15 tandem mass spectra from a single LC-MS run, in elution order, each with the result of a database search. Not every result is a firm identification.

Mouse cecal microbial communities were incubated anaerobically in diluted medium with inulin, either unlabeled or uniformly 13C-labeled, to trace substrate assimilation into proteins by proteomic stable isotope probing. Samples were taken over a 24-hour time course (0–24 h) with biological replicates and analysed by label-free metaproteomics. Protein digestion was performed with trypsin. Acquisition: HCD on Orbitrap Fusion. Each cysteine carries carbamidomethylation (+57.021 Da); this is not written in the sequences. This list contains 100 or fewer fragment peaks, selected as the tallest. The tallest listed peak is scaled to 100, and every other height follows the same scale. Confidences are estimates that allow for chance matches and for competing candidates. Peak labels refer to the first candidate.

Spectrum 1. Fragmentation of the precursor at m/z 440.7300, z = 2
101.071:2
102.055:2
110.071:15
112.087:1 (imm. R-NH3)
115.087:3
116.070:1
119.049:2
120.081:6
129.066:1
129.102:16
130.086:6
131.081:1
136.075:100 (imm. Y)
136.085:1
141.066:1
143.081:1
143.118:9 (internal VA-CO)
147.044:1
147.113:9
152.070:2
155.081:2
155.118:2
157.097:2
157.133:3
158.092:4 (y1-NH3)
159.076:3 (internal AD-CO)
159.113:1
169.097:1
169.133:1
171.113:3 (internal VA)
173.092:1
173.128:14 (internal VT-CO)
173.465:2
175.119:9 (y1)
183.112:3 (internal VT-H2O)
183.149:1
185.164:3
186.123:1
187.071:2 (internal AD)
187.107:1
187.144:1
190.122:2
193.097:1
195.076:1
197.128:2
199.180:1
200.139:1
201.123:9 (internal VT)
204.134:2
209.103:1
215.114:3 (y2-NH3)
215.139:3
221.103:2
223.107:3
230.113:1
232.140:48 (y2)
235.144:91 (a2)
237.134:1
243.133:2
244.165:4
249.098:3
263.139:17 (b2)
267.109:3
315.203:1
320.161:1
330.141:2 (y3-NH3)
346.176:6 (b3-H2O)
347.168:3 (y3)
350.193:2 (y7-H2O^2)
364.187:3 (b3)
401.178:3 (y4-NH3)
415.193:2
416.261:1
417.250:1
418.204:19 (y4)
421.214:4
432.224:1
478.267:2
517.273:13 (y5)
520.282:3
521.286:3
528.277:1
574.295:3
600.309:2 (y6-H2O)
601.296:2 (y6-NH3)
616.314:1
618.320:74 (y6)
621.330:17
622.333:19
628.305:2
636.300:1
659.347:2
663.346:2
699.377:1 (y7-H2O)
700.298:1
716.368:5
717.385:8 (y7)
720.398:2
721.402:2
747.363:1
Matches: {"YVTVADGR": 0.99}

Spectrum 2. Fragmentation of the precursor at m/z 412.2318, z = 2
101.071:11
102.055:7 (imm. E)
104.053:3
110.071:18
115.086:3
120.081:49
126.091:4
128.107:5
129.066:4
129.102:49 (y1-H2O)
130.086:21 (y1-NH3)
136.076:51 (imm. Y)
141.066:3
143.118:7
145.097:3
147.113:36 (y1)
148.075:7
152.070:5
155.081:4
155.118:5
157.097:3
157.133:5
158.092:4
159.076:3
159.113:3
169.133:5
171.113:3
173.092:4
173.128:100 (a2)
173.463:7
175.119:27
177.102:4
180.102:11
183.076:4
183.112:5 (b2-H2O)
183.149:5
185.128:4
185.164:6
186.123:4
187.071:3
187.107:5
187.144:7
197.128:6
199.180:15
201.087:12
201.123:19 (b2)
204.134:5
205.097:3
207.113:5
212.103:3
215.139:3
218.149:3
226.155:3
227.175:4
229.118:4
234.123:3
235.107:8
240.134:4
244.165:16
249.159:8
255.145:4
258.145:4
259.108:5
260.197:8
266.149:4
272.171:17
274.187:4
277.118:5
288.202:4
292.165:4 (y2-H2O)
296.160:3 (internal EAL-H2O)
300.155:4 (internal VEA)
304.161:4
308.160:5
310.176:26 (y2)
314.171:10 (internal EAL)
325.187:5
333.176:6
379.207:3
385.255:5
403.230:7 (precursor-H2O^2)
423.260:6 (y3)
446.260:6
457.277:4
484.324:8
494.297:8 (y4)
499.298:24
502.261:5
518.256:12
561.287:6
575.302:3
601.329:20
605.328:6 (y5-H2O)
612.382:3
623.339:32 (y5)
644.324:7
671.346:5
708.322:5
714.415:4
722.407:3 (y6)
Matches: {"TVEALYK": 0.95}

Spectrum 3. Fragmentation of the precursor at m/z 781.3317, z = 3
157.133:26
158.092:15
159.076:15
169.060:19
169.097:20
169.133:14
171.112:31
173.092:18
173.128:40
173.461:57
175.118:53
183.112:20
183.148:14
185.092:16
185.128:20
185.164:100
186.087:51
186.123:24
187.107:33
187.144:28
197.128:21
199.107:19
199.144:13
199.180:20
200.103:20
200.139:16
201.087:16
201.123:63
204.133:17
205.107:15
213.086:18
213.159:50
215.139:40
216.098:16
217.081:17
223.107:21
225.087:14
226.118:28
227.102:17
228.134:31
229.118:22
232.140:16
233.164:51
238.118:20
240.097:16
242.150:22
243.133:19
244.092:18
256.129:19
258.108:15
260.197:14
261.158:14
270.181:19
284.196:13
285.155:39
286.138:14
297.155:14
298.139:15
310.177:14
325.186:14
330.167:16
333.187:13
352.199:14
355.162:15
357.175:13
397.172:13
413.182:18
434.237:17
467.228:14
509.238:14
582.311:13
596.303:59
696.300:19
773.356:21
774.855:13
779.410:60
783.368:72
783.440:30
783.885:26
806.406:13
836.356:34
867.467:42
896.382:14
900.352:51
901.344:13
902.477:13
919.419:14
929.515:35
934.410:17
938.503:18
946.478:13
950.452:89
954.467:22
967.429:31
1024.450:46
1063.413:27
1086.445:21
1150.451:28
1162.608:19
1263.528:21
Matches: no peptide assigned

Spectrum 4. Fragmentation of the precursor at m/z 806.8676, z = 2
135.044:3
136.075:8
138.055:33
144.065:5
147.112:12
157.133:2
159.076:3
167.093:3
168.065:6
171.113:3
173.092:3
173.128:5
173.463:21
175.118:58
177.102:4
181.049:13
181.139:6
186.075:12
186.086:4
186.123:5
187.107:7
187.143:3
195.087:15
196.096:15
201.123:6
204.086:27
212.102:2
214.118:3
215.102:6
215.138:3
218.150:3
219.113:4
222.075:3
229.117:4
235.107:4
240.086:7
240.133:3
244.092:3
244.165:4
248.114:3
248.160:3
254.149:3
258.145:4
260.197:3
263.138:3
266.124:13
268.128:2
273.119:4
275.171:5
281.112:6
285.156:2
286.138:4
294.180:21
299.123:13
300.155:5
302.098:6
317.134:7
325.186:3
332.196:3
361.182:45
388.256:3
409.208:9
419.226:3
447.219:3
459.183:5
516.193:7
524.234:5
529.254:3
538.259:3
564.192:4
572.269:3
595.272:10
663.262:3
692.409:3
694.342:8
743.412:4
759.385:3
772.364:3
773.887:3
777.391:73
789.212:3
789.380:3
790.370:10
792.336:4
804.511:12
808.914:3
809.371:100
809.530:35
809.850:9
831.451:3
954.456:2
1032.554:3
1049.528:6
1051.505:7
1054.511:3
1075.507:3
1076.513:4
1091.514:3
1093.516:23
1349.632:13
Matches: no peptide assigned

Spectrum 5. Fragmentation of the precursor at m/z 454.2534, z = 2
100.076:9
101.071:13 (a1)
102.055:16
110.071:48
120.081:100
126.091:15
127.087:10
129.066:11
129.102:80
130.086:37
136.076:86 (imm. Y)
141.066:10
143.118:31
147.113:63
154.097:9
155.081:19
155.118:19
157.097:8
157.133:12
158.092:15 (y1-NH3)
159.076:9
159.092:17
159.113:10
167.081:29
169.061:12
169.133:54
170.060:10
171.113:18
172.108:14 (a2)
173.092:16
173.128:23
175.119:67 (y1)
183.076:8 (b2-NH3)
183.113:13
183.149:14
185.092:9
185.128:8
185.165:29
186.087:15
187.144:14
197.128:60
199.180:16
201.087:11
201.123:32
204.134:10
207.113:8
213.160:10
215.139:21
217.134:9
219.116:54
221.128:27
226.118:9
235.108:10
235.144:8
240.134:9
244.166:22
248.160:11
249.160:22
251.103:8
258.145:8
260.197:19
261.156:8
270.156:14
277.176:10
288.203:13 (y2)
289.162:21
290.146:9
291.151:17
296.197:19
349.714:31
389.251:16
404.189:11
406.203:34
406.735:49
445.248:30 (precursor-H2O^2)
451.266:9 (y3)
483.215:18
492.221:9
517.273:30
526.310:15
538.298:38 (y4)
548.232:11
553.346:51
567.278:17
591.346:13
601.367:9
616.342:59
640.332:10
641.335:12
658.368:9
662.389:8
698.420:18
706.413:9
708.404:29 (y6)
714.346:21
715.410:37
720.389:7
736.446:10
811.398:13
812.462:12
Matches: {"QAGLSYIR": 0.40, "QAGISYIR": 0.40}

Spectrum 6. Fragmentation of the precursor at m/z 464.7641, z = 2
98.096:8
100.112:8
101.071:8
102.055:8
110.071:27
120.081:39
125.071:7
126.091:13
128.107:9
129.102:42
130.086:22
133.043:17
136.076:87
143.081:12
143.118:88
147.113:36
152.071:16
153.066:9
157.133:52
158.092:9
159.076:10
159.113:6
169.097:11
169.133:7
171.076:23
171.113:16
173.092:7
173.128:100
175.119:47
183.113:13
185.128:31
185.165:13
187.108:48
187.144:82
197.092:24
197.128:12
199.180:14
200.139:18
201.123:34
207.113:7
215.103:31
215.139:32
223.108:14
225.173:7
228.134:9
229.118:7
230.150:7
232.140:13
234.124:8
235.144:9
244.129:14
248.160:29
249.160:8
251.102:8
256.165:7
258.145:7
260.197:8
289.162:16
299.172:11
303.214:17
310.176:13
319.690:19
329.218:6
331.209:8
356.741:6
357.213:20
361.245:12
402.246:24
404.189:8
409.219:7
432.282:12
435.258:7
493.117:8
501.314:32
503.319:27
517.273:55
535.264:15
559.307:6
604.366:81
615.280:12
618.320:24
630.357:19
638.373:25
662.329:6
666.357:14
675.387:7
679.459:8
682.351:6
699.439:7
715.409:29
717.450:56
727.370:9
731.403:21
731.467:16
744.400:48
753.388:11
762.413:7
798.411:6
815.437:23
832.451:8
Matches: no reliable match

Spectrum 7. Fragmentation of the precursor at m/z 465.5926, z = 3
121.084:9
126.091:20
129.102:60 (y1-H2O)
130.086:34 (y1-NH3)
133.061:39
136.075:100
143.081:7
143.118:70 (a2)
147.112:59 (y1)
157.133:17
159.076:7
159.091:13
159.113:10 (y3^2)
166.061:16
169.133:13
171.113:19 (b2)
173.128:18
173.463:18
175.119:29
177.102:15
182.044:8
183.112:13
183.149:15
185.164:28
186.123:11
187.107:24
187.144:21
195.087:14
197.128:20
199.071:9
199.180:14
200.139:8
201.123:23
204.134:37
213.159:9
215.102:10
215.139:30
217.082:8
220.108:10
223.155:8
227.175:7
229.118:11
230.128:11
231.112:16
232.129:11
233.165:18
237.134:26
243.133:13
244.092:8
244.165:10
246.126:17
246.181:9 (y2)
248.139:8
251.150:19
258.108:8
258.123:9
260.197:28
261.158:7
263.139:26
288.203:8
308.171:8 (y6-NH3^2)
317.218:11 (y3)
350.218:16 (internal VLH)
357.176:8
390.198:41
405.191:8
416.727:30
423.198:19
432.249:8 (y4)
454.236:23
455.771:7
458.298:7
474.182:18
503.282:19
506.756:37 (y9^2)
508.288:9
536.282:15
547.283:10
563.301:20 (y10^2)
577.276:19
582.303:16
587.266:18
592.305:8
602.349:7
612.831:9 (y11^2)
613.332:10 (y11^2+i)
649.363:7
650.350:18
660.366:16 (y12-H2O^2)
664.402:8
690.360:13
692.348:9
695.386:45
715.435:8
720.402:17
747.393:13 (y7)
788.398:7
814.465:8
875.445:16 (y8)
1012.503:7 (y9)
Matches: {"GLVLHQDSIDAVK": 0.99}

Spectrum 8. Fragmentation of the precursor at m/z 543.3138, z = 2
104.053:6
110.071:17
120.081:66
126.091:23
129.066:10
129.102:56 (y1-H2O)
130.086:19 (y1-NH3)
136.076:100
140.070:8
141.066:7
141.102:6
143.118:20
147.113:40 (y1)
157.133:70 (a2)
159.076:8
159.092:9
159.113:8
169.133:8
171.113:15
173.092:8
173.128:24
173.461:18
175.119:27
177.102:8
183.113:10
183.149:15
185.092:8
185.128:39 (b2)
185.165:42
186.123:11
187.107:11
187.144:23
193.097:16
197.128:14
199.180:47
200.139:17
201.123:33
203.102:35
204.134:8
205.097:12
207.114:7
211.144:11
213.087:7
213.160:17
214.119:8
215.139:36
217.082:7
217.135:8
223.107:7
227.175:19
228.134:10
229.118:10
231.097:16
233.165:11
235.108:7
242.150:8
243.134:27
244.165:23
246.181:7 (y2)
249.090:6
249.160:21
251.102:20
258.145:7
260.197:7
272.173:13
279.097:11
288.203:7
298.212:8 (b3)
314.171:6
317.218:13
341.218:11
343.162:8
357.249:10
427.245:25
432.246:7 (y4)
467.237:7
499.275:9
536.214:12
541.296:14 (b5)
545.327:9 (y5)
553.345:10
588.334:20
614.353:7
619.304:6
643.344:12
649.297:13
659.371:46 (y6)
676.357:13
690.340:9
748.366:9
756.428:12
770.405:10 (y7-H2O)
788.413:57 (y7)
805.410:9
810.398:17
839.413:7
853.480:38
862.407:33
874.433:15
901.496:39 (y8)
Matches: {"ALIENIGEVK": 0.80, "ALLEQVDGLK": 0.15}

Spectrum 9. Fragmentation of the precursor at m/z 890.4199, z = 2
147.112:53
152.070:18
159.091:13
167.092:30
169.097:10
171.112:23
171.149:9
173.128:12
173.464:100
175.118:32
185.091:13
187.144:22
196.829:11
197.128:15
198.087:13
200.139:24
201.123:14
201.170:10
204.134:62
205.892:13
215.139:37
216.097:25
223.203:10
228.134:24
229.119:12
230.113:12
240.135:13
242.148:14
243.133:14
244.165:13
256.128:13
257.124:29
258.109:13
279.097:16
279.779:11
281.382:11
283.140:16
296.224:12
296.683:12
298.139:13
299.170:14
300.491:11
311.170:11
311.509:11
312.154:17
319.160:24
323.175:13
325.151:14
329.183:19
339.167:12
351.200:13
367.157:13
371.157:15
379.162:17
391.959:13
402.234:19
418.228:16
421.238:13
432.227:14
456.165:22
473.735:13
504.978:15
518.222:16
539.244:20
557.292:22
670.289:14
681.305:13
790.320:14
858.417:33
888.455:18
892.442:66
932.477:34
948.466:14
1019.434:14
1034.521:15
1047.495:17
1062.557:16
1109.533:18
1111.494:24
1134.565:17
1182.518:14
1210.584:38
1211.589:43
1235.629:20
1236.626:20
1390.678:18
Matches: unidentified

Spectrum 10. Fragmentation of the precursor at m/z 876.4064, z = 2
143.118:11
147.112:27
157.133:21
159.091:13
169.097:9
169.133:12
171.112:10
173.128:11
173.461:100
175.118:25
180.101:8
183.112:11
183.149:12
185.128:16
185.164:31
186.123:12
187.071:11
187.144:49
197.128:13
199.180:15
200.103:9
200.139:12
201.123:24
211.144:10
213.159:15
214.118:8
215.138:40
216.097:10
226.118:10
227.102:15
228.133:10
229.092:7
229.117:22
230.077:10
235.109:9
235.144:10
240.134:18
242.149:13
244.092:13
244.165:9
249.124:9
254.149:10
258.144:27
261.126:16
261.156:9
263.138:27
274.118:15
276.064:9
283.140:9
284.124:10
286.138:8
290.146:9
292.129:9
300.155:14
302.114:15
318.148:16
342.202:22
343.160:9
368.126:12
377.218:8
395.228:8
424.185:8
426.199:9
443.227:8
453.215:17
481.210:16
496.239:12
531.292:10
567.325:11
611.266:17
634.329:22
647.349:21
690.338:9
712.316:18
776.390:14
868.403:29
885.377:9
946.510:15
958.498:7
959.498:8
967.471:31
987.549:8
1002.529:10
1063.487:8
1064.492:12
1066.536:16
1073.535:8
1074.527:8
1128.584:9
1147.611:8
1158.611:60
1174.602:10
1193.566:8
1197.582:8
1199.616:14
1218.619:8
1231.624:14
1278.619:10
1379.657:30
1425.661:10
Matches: not identified

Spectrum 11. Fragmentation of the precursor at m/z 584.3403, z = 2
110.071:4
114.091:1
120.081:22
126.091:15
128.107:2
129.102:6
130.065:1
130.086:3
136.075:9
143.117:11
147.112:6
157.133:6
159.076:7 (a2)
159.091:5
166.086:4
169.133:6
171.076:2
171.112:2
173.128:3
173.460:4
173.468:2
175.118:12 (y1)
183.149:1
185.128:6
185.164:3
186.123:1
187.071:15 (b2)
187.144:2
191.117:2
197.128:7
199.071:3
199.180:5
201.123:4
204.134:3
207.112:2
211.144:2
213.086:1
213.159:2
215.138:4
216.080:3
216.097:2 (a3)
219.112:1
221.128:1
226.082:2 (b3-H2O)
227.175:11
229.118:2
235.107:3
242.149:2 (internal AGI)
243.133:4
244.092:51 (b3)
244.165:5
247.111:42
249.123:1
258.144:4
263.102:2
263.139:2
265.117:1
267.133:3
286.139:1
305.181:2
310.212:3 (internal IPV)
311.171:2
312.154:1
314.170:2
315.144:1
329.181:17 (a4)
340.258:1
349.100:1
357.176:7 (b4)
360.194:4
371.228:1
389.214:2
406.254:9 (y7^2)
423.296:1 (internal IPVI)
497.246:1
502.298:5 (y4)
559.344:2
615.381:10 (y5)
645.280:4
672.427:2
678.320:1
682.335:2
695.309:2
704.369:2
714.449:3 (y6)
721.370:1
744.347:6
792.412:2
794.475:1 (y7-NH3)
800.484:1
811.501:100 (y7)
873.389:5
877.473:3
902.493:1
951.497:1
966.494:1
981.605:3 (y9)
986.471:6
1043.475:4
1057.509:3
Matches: {"DAGIPVIVIDR": 0.95}

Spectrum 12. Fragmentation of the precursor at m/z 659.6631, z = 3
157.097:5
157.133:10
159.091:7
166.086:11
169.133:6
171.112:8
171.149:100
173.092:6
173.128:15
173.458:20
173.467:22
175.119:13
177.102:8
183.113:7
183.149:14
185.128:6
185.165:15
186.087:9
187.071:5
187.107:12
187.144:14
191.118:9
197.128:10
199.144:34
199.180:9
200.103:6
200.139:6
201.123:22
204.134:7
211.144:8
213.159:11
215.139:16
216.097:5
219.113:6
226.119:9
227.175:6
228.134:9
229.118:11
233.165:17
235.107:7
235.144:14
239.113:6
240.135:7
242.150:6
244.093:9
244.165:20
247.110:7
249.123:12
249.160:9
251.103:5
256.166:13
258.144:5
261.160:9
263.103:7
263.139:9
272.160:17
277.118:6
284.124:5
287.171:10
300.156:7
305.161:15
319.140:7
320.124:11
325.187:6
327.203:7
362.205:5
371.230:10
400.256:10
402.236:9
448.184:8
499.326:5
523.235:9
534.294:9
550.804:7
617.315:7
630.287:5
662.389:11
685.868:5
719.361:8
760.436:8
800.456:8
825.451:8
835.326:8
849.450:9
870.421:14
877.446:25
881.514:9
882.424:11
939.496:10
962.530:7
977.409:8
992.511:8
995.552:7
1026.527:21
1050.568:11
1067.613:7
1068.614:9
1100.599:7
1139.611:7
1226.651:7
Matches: none found

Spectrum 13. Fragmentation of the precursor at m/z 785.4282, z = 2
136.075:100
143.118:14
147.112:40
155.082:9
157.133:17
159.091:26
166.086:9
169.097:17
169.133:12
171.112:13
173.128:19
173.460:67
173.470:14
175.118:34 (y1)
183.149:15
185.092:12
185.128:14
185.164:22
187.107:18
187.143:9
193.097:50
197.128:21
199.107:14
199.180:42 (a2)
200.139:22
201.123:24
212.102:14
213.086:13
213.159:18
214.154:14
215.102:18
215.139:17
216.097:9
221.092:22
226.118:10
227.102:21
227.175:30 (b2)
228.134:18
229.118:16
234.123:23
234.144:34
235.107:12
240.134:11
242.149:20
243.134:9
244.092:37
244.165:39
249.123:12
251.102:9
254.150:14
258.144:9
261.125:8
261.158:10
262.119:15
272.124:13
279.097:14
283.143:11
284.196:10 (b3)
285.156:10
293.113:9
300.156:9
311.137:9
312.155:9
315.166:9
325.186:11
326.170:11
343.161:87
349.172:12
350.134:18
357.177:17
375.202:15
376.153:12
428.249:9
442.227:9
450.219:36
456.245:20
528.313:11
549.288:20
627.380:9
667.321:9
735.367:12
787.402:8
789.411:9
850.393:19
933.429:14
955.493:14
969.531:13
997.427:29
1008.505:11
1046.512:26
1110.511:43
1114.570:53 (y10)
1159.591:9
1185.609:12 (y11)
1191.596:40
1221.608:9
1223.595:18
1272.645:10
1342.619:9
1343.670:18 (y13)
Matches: {"ILGTAPSVIDLAEDR": 0.40}

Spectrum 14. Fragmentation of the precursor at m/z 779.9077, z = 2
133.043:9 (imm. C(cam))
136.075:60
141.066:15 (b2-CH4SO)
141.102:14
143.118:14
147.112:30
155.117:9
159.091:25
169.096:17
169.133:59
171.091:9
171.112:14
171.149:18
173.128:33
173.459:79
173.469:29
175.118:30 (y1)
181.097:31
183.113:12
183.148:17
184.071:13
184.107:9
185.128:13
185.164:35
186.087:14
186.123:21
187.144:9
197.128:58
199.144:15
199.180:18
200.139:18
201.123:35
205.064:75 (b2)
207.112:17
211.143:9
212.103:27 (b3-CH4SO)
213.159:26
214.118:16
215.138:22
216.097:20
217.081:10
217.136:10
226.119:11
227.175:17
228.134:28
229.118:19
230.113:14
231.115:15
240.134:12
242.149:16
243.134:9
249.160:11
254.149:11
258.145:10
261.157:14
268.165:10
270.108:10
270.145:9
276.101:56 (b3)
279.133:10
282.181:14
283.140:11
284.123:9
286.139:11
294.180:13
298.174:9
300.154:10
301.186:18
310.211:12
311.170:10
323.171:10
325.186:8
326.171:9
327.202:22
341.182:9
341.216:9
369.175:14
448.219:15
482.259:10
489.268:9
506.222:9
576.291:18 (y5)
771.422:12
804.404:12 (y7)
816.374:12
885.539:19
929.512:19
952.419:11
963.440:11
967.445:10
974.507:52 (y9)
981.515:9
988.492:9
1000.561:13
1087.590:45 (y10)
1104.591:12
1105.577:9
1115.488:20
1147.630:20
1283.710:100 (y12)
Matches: {"M(+15.99)GAPVIGLIDCAGIR": 0.98}

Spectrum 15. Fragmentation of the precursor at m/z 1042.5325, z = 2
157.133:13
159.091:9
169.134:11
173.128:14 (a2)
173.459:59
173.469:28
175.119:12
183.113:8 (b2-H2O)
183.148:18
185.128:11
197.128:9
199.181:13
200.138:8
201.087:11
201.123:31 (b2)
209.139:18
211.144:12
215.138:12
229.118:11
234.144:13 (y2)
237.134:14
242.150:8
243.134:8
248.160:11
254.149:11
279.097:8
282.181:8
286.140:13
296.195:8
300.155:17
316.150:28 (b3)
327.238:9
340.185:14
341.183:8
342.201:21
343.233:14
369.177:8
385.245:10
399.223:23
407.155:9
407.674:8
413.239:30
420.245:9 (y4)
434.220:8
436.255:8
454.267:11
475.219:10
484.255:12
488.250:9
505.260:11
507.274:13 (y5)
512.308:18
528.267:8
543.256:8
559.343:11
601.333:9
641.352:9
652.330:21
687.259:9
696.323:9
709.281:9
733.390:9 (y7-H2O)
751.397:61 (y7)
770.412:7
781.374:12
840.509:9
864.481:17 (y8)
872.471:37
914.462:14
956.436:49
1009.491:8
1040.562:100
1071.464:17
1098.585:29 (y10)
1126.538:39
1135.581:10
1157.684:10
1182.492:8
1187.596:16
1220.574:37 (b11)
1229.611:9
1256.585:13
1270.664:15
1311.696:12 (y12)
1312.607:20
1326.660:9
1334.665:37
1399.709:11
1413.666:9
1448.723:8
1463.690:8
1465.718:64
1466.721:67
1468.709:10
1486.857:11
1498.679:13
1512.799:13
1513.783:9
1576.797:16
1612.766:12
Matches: {"SLDLSQENVSFLPFSSVSK": 0.90}